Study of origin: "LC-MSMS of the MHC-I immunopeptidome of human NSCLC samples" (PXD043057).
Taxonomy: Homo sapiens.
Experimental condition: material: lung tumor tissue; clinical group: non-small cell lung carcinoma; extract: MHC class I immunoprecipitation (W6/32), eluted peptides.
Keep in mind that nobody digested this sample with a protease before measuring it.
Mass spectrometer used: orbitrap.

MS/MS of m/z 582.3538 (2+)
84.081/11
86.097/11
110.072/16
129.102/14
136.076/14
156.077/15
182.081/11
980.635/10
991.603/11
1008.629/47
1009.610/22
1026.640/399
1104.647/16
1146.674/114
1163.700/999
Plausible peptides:
1. RVIQRILEH (confidence 0.60)
Ions assigned:
156.08	y_1
1008.63	b_8
991.60	b_8-NH3
980.64	a_8
1163.70	prec
86.10	imm L/I
110.07	imm H